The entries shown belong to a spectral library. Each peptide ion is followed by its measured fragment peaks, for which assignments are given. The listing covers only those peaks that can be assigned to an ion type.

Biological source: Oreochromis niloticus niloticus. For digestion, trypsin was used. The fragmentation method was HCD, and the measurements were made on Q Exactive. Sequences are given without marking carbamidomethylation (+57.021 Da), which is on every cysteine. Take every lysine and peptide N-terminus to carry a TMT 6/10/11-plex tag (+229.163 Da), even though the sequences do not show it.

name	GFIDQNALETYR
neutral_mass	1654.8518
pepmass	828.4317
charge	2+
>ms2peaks
101.071 : 6% <immonium Q> / 112.087 : 14% <immonium R-NH3> / 120.081 : 13% <immonium F> / 136.076 : 47% <immonium Y> /
157.109 : 5% <y1-H2O> / 158.092 : 22% <y1-NH3> / 175.119 : 89% <y1> / 230.170 : 89% <intact tag> /
237.123 : 21% <internal TY-CO> / 243.108 : 7% <internal QN> / 243.134 : 6% <internal LE> / 244.093 : 8% <internal DQ> /
259.196 : 16% <a1> / 265.118 : 10% <internal TY> / 287.191 : 45% <b1> / 321.155 : 26% <y2-NH3> /
338.182 : 14% <y2> / 406.265 : 42% <a2> / 422.203 : 11% <y3-NH3> / 434.260 : 57% <b2> /
439.229 : 44% <y3> / 519.349 : 14% <a3> / 547.343 : 33% <b3> / 568.273 : 11% <y4> /
662.371 : 100% <b4> / 681.356 : 8% <y5> / 752.393 : 12% <y6> / 790.428 : 25% <b5> /
819.430 : 8% <precursor-H2O(2+)> / 819.922 : 16% <precursor-NH3(2+)> / 849.409 : 6% <y7-NH3> / 866.436 : 10% <y7> /
904.472 : 26% <b6> / 947.511 : 7% <a7> / 975.508 : 39% <b7> / 977.465 : 14% <y8-NH3> /
994.494 : 69% <y8> / 1088.591 : 17% <b8> / 1109.519 : 23% <y9> / 1217.636 : 17% <b9> /
1222.603 : 15% <y10> / 1300.666 : 5% <b10-H2O> / 1369.675 : 10% <y11>
//
Confidence: secure

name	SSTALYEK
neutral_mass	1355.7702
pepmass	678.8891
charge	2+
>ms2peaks
136.075 : 5% <immonium Y> / 230.170 : 100% <intact tag> / 289.206 : 4% <a1> / 317.202 : 9% <b1> /
376.237 : 3% <a2> / 376.275 : 25% <y1> / 404.233 : 6% <b2> / 505.281 : 9% <b3> /
505.318 : 10% <y2> / 548.322 : 4% <a4> / 576.320 : 19% <b4> / 668.382 : 11% <y3> /
669.886 : 4% <precursor-H2O(2+)> / 689.403 : 13% <b5> / 781.465 : 5% <y4> / 852.463 : 7% <b6> /
981.509 : 5% <b7> / 1040.585 : 3% <y7>
//
Confidence: secure

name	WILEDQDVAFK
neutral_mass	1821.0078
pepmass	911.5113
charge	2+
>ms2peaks
101.071 : 4% <immonium Q> / 120.081 : 15% <immonium F> / 143.118 : 1% <internal VA-CO> / 159.091 : 2% <immonium W> /
171.112 : 1% <internal VA> / 227.175 : 1% <internal IL> / 230.170 : 100% <intact tag> / 244.092 : 2% <internal DQ> /
376.275 : 35% <y1> / 388.255 : 15% <a1> / 416.249 : 37% <b1> / 501.338 : 6% <a2> /
523.345 : 15% <y2> / 529.334 : 23% <b2> / 594.382 : 13% <y3> / 642.418 : 11% <b3> /
693.450 : 15% <y4> / 743.465 : 1% <a4> / 771.462 : 8% <b4> / 808.471 : 3% <y5> /
886.488 : 13% <b5> / 902.502 : 3% <precursor-H2O(2+)> / 919.511 : 3% <y6-NH3> / 936.539 : 7% <y6> /
1051.561 : 5% <y7> / 1129.571 : 17% <b7> / 1180.602 : 5% <y8> / 1228.639 : 5% <b8> /
1293.688 : 6% <y9> / 1299.685 : 6% <b9> / 1406.768 : 8% <y10>
//
Confidence: secure